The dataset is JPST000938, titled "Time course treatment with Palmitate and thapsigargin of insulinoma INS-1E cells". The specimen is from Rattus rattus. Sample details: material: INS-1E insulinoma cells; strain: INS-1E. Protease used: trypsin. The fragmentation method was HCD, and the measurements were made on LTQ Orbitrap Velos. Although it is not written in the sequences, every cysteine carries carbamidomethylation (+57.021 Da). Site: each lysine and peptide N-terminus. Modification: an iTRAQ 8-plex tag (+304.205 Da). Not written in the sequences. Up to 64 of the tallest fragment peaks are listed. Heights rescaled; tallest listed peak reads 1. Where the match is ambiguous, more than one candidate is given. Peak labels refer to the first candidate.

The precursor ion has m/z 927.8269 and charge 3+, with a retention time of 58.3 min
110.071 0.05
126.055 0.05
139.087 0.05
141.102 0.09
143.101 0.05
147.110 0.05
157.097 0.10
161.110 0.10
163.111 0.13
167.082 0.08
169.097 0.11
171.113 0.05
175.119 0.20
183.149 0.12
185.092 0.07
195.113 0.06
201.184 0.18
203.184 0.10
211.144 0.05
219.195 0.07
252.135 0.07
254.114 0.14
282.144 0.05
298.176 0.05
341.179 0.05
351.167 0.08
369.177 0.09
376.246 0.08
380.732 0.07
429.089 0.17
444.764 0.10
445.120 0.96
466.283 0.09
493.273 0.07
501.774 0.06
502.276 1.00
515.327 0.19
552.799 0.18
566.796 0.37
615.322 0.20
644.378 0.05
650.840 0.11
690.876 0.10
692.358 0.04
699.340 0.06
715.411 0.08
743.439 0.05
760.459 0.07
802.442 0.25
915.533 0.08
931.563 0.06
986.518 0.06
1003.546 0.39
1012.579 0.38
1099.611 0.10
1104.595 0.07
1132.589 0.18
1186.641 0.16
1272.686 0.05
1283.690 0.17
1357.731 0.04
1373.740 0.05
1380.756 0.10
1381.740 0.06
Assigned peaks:
int PA-CO: 141.102
int PS-CO: 157.097
int PS-H2O: 167.082
int PA: 169.097
y(1): 175.119
int PL-CO: 183.149
int PS: 185.092
int PP: 195.113
int PL: 211.144
int PPS: 282.144
int SPL: 298.176
int PPSS: 369.177
b(1): 376.246
b(4)(2+): 380.732
b(5)(2+): 444.764
b(6)-H2O(2+): 493.273
b(6)(2+): 502.276
y(4): 515.327
b(7)(2+): 566.796
b(8)(2+): 615.322
y(5): 644.378
b(9)(2+): 650.840
y(13)(2+): 690.876
b(10)-H2O(2+): 692.358
y(6): 715.411
b(4)-NH3: 743.439
b(4): 760.459
y(7): 802.442
y(8): 915.533
b(6)-NH3: 986.518
b(6): 1003.546
y(9): 1012.579
y(10): 1099.611
a(7): 1104.595
b(7): 1132.589
y(11): 1186.641
y(12): 1283.690
y(13): 1380.756
y(13) iso1: 1381.740
Proposed peptide: ARVEQDEPATPPSSPLSAEQLVR, 99%
Monoisotopic mass: 2780.4611 Da; Matched intensity: 66%; Protein match: Uracil-DNA glycosylase (Ung, A0A8J8YLI4); Position in protein: 168-190; Observed mass: 2780.459 Da; Residues whose order the peaks leave open: R2-E4, Q20-V22